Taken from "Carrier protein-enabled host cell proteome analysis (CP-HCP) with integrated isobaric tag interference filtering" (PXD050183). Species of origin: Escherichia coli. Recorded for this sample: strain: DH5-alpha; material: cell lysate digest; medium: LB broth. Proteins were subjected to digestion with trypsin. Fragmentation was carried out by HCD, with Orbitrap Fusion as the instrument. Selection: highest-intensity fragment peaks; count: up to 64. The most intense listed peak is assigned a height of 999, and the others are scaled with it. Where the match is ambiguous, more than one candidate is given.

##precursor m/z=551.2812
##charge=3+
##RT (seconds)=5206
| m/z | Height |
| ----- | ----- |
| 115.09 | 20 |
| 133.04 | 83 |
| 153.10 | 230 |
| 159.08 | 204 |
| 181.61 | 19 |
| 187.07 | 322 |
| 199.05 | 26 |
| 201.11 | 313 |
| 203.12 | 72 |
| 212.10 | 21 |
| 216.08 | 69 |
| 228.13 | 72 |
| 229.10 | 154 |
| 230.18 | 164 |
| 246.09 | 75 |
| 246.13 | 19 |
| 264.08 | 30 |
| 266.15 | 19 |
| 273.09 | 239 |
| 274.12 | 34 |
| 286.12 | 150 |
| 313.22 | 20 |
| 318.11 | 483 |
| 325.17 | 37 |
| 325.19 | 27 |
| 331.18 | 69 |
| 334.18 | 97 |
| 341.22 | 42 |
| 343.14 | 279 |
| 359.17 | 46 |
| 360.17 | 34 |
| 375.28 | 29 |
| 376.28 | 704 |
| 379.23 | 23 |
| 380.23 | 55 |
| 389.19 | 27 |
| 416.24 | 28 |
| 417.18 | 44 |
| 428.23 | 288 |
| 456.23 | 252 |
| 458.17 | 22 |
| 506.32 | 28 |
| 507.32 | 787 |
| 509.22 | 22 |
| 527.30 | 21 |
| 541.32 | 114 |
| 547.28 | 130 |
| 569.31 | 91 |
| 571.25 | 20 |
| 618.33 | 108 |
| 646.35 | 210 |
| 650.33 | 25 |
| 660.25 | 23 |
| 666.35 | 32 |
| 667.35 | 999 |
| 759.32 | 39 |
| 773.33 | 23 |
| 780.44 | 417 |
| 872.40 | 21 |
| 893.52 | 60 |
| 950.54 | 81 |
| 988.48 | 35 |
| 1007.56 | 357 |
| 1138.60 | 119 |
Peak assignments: 376.28 = y_1; 507.32 = y_2; 667.35 = y_3; 334.18 = y_3^2+; 780.44 = y_4; 893.52 = y_5; 950.54 = y_6; 1007.56 = y_7; 1138.60 = y_8; 618.33 = y_9^2+; 187.07 = b_2; 318.11 = b_3; 417.18 = b_4; 759.32 = b_8; 872.40 = b_9; 650.33 = y_3-NH3; 159.08 = a_2; 389.19 = a_4; 201.11 = internal PM-CO; 228.13 = internal GGL; 229.10 = internal PM; 246.09 = internal MGG; 246.13 = internal LC(cam)-CO; 274.12 = internal LC(cam); 286.12 = internal PMG; 341.22 = internal GGLL; 343.14 = internal PMGG; 359.17 = internal MGGL; 456.23 = internal PMGGL; 569.31 = internal PMGGLL; 133.04 = imm C(cam)
Plausible peptides:
1. DAMVPMGGLLC(cam)MK(tmt) [99%]
Modified residues: carbamidomethylation on C11 and a TMT 6/10/11-plex tag on K13 | Molecular formula: C67[13C]4H123N16[15N]O19S4 | Monoisotopic mass: 1650.8169 Da | Share of listed intensity explained: 75% | Cleavages seen: 11 of 12 | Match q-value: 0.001 | Observed mass: 1650.822 Da | Order not fixed by the main ion series: D1-A2